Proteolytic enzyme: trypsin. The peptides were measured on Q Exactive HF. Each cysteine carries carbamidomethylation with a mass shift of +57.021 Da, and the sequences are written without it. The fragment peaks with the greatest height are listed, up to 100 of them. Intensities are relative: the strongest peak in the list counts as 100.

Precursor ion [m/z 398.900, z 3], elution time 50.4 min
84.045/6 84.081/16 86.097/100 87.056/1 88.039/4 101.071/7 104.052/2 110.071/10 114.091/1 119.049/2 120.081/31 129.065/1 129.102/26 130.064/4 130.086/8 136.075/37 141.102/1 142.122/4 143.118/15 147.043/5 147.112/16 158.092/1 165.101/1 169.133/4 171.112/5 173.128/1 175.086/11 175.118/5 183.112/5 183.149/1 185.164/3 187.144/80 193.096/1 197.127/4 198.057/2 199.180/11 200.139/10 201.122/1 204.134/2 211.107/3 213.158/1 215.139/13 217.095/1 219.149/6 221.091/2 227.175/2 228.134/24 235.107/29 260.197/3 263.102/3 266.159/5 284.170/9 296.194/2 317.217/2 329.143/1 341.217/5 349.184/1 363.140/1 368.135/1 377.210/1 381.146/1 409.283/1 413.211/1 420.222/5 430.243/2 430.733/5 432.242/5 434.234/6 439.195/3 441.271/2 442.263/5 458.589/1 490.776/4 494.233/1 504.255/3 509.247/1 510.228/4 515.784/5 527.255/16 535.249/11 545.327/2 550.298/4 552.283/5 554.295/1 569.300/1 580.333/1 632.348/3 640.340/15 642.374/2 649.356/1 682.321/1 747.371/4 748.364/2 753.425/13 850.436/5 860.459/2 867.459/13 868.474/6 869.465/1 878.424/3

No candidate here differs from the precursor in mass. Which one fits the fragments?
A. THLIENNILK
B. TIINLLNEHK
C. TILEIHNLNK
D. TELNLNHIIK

The answer is B.

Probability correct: 0.99
Assignments:
147.112  y1 +K
284.170  y2 +H
413.211  y3 +E
527.255  y4 +N
640.340  y5 +L
753.425  y6 +L
377.210  y6(2+)
867.459  y7 +N
434.234  y7(2+)
490.776  y8(2+) +I
215.139  b2 +TI
442.263  b4 +IN
129.102  y1-H2O
130.086  y1-NH3
266.159  y2-H2O
509.247  y4-H2O
510.228  y4-NH3
850.436  y7-NH3
197.127  b2-H2O
515.784  b9-H2O(2+)
187.144  a2
199.180  internal II-CO
200.139  internal IN-CO
227.175  internal II
228.134  internal IN
341.217  internal IIN
363.140  internal NEH-H2O
381.146  internal NEH
494.233  internal LNEH
84.045  E-H2O immonium
84.081  K-NH3 immonium
86.097  L/I immonium
87.056  N immonium
110.071  H immonium